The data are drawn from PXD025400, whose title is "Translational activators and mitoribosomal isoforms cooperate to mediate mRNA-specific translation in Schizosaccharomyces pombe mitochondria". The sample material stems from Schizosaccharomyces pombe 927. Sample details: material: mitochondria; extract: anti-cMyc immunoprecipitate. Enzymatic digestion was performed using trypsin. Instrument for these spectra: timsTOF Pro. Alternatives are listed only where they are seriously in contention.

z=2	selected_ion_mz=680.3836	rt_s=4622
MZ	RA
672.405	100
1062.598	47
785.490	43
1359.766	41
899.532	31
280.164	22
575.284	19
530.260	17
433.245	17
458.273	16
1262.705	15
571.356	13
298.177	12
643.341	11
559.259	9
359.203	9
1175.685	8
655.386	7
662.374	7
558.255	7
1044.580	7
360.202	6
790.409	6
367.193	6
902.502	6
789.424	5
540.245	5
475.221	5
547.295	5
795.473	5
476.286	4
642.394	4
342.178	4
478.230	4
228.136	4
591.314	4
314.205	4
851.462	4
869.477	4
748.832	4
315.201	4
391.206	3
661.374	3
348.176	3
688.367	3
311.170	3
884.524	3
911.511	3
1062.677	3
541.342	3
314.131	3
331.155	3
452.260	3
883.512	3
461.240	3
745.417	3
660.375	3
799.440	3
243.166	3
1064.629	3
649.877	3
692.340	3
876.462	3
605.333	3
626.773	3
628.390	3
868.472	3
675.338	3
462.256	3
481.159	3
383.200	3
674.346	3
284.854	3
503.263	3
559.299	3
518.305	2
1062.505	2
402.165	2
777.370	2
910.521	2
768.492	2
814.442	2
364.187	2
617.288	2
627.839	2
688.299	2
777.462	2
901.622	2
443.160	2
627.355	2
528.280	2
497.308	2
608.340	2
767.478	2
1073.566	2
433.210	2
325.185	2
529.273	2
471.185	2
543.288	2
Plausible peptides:
1. PSLYNITLVSPR (0.99)
Mods: none
Elemental formula: C62H102N16O18
Calculated monoisotopic mass: 1358.7558 Da
Cleavages seen: 9 of 11
Organism: Schizosaccharomyces pombe
Specificity: one end was not made by the enzyme
Order taken from the database: S10-R12
Identified fragments: {"internal NI": 228.14, "b3-H2O": 280.16, "b3": 298.18, "y3-NH3": 342.18, "y3": 359.20, "internal SLY": 364.19, "a4": 433.25, "y4": 458.27, "b4": 461.24, "internal SLYN": 478.23, "b5-NH3": 558.26, "y5": 571.36, "b5": 575.28, "y6-NH3": 655.39, "a6": 660.38, "y6": 672.41, "b6": 688.37, "y7-H2O": 767.48, "y7": 785.49, "b7": 789.42, "y8": 899.53, "b8": 902.50, "y9-H2O": 1044.58, "y9": 1062.60, "y10": 1175.69, "y11": 1262.71, "precursor": 1359.77}